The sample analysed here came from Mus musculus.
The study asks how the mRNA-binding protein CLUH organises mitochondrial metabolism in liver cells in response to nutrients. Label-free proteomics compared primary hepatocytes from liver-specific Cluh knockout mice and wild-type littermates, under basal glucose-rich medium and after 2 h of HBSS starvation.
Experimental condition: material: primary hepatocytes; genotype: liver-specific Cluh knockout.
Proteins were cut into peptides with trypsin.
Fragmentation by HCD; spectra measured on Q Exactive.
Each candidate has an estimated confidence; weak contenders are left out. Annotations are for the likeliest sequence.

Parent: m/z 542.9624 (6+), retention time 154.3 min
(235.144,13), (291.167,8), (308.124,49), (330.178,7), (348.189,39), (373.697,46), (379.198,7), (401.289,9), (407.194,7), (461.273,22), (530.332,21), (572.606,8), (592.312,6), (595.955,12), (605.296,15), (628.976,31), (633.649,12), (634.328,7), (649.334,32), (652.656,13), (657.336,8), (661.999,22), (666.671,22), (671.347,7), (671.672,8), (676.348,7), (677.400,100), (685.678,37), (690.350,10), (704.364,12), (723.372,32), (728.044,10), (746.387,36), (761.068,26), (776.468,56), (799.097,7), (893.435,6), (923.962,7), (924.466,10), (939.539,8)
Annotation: {"y3": 291.167, "y4": 348.189, "y5": 461.273, "y6": 592.312, "y7": 649.334, "y8": 746.387, "y8 2+": 373.697, "b17 2+": 923.962, "b18 3+": 661.999, "b19 3+": 685.678, "b20 3+": 723.372, "b21 3+": 761.068, "y4-H2O": 330.178, "b17 2+ isotope": 924.466}
Best candidate: VAVN[Deamidated]GVHLHYQRVGEGEHAILLLPGMLGSGK
Posterior probability: 0.60
Other candidates: VAVNGVHLHYQ[Deamidated]RVGEGEHAILLLPGMLGSGK 0.10
Localization is not certain.
Precursor neutral mass: 3251.731 Da